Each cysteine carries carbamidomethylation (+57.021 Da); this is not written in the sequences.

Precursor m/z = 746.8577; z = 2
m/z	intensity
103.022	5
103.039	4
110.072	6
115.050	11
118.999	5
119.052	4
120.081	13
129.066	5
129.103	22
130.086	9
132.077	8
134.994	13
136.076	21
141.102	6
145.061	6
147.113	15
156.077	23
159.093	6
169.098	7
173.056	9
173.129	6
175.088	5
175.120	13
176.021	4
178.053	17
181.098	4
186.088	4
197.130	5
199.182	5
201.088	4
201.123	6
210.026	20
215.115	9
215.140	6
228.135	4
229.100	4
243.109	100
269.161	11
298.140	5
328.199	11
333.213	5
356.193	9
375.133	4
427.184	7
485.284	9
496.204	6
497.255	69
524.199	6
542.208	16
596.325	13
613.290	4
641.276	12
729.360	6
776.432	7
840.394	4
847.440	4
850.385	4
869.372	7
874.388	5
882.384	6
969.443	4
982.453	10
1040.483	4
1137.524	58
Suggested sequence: GGQIPAEEDVPMIH - near certain
Cleavages seen: 10 of 13; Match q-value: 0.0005; From protein: Ribosome assembly factor MRT4 (MRT4, P33201); Residues: 146-159; Neutral mass: 1491.701 Da; Cleavage: one end was not made by the enzyme
Annotation: imm H (110.072) | b2 (115.050) | internal PA-CO (141.102) | y1 (156.077) | internal PA (169.098) | internal GQ (186.088) | internal VP (197.130) | internal AE (201.088) | a3 (215.115) | internal PM (229.100) | b3 (243.109) | y2 (269.161) | internal PAE (298.140) | a4 (328.199) | b4 (356.193) | internal PAEE (427.184) | y4 (497.255) | internal PAEED (542.208) | y5 (596.325) | internal PAEEDV (641.276) | y7 (840.394) | y8 (969.443) | y9 (1040.483) | y10 (1137.524)

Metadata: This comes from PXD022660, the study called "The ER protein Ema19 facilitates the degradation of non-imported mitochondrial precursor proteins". The study's record names Chlamydomonas reinhardtii and Saccharomyces cerevisiae. Conditions of this sample: material: cell lysate; medium: full medium with 2% glucose; extract: GFP-Trap co-immunoprecipitation, on-bead tryptic digest. enzyme=trypsin. MS used: Q Exactive HF. Multiply charged fragments may be listed at their singly charged m/z, since the data were charge-deconvoluted.